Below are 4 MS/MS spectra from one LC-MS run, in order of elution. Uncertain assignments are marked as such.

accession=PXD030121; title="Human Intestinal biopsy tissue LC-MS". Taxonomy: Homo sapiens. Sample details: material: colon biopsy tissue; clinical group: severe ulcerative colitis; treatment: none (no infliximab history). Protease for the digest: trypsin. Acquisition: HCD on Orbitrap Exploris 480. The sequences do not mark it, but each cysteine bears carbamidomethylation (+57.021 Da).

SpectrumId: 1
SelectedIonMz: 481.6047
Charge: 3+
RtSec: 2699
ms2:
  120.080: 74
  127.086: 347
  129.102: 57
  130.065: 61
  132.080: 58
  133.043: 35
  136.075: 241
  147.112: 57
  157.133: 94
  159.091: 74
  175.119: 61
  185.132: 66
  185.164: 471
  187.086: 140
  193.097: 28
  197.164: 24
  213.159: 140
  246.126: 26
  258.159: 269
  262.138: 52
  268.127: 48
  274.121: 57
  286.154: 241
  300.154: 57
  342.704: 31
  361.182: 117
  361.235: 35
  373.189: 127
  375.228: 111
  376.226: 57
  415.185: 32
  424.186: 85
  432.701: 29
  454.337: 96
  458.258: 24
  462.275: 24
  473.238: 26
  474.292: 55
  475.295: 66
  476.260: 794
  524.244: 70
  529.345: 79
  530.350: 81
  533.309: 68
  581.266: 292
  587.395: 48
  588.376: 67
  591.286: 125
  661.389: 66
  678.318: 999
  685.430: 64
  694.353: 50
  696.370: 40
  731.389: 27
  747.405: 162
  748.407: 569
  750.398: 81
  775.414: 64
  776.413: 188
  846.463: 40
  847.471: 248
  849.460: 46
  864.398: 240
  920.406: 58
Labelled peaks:
136.075 → immonium Y
175.119 → y1
361.182 → y3
375.228 → b7 2+
454.337 → b4
524.244 → y4
581.266 → y5
694.353 → y6
Peptide: KLVIPS(-h2o)ELGYGER (confidence 40%) or KLVIPSE(-h2o)LGYGER (confidence 30%)
These differ only in where the modification sits.

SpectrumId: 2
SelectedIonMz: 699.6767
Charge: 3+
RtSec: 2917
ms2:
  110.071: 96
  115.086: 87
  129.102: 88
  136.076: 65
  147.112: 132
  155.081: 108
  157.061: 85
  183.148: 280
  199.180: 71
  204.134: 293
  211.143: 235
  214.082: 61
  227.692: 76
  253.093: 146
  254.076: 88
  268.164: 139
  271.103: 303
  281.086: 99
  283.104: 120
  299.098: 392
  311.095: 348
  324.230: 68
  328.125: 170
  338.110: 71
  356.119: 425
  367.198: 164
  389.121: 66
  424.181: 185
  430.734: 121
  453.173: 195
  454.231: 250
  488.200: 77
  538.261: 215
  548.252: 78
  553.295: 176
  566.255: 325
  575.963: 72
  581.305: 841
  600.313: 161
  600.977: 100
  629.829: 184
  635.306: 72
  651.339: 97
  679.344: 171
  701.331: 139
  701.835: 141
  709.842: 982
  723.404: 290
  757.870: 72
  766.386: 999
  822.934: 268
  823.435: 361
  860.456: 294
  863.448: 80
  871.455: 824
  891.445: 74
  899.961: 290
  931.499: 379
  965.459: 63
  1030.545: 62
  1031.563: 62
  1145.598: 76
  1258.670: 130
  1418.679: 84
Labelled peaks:
110.071 → immonium H
129.102 → y1-H2O
136.076 → immonium Y
147.112 → y1
155.081 → internal GP
183.148 → internal PL-CO
204.134 → y2
211.143 → internal PL
214.082 → a3
268.164 → internal GPL
271.103 → a4
281.086 → b4-H2O
299.098 → b4
328.125 → a5
338.110 → b5-H2O
356.119 → b5
367.198 → y3
389.121 → internal CNN
430.734 → y8 2+
453.173 → b6
454.231 → y4
538.261 → a7
548.252 → b7-H2O
553.295 → y5
566.255 → b7
629.829 → y12 2+
679.344 → b8
701.331 → y13-NH3 2+
701.835 → y13-NH3 2+ isotope
709.842 → y13 2+
723.404 → y7
757.870 → y14-NH3 2+
766.386 → y14 2+
822.934 → y15 2+
823.435 → y15 2+ isotope
860.456 → y8
871.455 → y16 2+
891.445 → y17-NH3 2+
899.961 → y17 2+
931.499 → y9
1418.679 → y13
Peptide: GD(-h2o)SGGPLLCNNVAHGIVSYGK (confidence 55%) or GDS(-h2o)GGPLLCNNVAHGIVSYGK (confidence 35%)
These differ only in where the modification sits.
Source protein: Cathepsin G (CTSG, P08311)

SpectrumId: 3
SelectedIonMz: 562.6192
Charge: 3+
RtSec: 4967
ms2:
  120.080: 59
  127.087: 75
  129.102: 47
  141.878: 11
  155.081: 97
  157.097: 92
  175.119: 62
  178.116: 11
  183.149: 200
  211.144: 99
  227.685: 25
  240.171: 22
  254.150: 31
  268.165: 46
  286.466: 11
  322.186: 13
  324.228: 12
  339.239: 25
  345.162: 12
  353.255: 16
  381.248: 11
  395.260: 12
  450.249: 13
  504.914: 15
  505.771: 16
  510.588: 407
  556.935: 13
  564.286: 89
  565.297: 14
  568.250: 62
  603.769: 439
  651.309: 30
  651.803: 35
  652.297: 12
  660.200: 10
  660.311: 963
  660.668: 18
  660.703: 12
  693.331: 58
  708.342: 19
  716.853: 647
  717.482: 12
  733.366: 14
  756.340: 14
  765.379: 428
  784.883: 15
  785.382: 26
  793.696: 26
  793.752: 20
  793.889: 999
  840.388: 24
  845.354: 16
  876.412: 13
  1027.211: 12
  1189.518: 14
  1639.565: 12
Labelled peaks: none made
Peptide: no reliable match

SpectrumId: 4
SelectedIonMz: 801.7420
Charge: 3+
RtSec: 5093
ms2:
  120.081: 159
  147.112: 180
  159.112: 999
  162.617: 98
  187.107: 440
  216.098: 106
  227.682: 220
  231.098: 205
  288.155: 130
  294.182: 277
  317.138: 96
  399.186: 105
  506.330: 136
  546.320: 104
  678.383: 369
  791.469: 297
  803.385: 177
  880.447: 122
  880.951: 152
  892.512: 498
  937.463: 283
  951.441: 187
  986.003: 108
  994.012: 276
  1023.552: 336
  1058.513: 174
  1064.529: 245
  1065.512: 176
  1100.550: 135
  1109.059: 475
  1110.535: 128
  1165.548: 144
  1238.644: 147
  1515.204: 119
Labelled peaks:
120.081 → immonium F
147.112 → y1
159.112 → a2
187.107 → b2
216.098 → internal TN
231.098 → internal TE
288.155 → b3
294.182 → y2
399.186 → b4-H2O
506.330 → y4
678.383 → y6
791.469 → y7
880.447 → y16 2+
880.951 → y16 2+ isotope
892.512 → y8
937.463 → y17 2+
951.441 → b9
994.012 → y18 2+
1023.552 → y9
1058.513 → y19 2+
1064.529 → b10
1100.550 → y20-NH3 2+
1109.059 → y20 2+
1165.548 → b11
1238.644 → y11
Peptide: SVTELNGDIITNTMTLGDIVFK, carrying a sodium ion in place of a proton (+21.982 Da) at an undetermined site (confidence 90%)